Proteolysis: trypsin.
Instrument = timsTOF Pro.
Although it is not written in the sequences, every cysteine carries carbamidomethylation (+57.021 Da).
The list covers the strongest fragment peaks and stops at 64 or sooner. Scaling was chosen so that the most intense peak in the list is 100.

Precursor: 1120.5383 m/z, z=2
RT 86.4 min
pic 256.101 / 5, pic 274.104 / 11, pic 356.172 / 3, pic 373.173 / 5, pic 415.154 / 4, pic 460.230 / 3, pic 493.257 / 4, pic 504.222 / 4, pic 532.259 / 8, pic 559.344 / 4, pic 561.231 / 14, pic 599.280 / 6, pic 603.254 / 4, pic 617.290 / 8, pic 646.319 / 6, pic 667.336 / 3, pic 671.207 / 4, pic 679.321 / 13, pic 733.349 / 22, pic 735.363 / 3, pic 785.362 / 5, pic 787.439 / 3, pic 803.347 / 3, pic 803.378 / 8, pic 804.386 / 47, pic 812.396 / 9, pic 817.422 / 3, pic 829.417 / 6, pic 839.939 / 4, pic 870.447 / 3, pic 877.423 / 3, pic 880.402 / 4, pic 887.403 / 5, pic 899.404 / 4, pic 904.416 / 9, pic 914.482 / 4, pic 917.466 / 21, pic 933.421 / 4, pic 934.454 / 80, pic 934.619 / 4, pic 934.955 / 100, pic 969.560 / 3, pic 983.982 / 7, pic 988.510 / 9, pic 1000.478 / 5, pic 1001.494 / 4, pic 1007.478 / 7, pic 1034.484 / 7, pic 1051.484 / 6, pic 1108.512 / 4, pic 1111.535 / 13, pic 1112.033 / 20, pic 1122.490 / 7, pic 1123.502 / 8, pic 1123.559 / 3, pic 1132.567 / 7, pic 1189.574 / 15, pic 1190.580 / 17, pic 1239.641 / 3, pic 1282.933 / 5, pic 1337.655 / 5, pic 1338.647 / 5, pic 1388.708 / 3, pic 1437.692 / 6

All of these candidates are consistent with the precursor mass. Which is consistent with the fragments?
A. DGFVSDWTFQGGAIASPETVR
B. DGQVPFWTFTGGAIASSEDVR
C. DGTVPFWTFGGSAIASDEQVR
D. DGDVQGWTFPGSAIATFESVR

C.

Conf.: 99%
Annotated peaks: 646.32: y5 | 733.35: y6 | 804.39: y7 | 917.47: y8 | 988.51: y9 | 1132.57: y11 | 1189.57: y12 | 1437.69: y14 | 812.40: y15^2 | 934.45: y17^2 | 983.98: y18^2 | 274.10: b3 | 373.17: b4 | 617.29: b6 | 803.38: b7 | 904.42: b8 | 1051.48: b9 | 1108.51: b10 | 877.42: y16-NH3^2 | 599.28: b6-H2O | 785.36: b7-H2O | 1111.54: precursor-H2O^2 | 1112.03: precursor-NH3^2 | 532.26: internal PFWT | 679.32: internal PFWTF | 934.96: y17^2 13C | 1190.58: y12 13C